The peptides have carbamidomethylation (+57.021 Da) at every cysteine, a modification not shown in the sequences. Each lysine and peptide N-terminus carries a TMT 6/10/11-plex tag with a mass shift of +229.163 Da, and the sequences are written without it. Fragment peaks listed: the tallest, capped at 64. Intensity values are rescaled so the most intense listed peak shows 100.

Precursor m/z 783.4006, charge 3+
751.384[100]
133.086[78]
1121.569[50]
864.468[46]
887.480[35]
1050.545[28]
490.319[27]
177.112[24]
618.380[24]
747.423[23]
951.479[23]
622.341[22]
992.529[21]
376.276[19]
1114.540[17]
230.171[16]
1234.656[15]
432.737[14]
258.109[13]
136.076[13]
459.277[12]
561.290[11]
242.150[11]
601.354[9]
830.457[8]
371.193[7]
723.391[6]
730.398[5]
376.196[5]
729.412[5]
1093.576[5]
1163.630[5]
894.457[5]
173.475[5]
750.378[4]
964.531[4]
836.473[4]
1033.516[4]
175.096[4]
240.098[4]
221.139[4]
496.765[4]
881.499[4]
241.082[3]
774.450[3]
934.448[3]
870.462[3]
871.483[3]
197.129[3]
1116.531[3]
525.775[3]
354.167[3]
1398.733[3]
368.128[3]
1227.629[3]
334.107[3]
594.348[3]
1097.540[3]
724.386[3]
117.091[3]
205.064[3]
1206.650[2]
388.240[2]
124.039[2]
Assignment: GTAYELQEIYGM[Oxidation]EQNK
How sure: 0.99
Could also be: n/a
PTMs: oxidation on M12
Molecular formula: C97[13C]8H164N22[15N]2O34S
Mass error: +1.2 ppm
Intensity explained: 75%
Cleavages seen: 14 of 15
Source protein: RING-type E3 ubiquitin transferase (CHLRE_03g173900v5, A8IE95)
Position in protein: 272-287
Species: Chlamydomonas reinhardtii
Neutral mass: 2347.180 Da
Fragment ions: 376.276 (y1), 490.319 (y2), 618.380 (y3), 747.423 (y4), 894.457 (y5), 951.479 (y6), 1114.540 (y7), 1227.629 (y8), 388.240 (b2), 459.277 (b3), 622.341 (b4), 751.384 (b5), 864.468 (b6), 992.529 (b7), 1121.569 (b8), 1234.656 (b9), 601.354 (y3-NH3), 729.412 (y4-H2O), 730.398 (y4-NH3), 830.457 (y5-CH4SO), 887.480 (y6-CH4SO), 934.448 (y6-NH3), 1050.545 (y7-CH4SO), 1163.630 (y8-CH4SO), 594.348 (a4), 723.391 (a5), 836.473 (a6), 964.531 (a7), 1093.576 (a8), 205.064 (internal-GM[Oxidation]), 240.098 (internal-QE-H2O), 242.150 (internal-LQ), 258.109 (internal-QE), 334.107 (internal-GM[Oxidation]E), 368.128 (internal-YGM[Oxidation]), 371.193 (internal-ELQ), 136.076 (immonium Y), 230.171 (tag ion)

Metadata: Origin (species): Chlamydomonas reinhardtii. Sample details: material: extracellular vesicles from culture medium. Enzyme: trypsin. The spectra come from Orbitrap Fusion, and fragmentation was by HCD.